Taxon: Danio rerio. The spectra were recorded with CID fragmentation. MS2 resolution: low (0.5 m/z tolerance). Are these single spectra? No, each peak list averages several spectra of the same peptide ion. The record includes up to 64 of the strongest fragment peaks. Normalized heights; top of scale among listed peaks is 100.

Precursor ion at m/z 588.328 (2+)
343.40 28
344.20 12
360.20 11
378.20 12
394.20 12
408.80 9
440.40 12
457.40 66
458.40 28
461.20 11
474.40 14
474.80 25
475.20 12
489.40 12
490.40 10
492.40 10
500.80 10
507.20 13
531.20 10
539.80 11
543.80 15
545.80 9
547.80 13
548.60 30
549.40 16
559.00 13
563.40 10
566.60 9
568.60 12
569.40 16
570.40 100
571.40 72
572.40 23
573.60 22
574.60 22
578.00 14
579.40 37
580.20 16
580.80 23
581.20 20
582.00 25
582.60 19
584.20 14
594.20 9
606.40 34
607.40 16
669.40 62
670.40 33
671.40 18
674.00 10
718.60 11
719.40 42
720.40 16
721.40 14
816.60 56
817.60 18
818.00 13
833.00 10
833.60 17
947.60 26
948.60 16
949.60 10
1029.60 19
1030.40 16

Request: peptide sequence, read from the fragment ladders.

For the precursor at m/z 588.328 in charge state 2+, the neutral mass is 1174.641 Da.

In the y series, reading runs from the C-terminus and begins at water plus a proton (19.018):
y? 343.40: +324.38 = an open gap
y? 457.40: +114.00 = N
y? 570.40: +113.00 = L/I
y? 669.40: +99.00 = V
y? 816.60: +147.20 = F
y? 947.60: +131.00 = M
Step from the final y ion to the whole peptide (MH+): 228.05 = tentatively D + L/I, or E + V, or M + P, or N + N, order unknown

In the b series, reading runs from the N-terminus and begins at a proton (1.007):
b? 360.20: +359.19 = an open gap
b? 507.20: +147.00 = F
b? 606.40: +99.20 = V
b? 719.40: +113.00 = L/I
b? 1029.60: +310.20 = tentatively F + Y, or M(+15.99) + Y, order unknown
Delta (MH+ - H2O - last b): 128.04 = K/Q

b 1029.60 plus y 343.40 differs from the neutral mass plus two protons by 196.34 = tentatively P + V, order unknown

That gives <gap 228.05>MFVLN<gap 196.34>(K/Q); these steps do not settle the rest. Read L as L or I.

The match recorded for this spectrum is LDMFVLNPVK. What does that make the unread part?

The gap of 228.05 is LD, calculated 228.111.
The gap of 196.34 is PV, calculated 196.121.
Calculated mass 1174.642 Da; observed 1174.641 Da.

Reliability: very strong
Ion assignments: 343.40 [y3+], 360.20 [b3+], 408.80 [y7++], 457.40 [y4+], 458.40 [y4+ 13C], 474.40 [y8++], 507.20 [b4+], 570.40 [y5+], 579.40 [precursor-H2O++], 606.40 [b5+], 607.40 [b5+ 13C], 669.40 [y6+], 670.40 [y6+ 13C], 719.40 [b6+], 720.40 [b6+ 13C], 816.60 [y7+], 817.60 [y7+ 13C], 947.60 [y8+], 948.60 [y8+ 13C], 1029.60 [b9+], 1030.40 [b9+ 13C]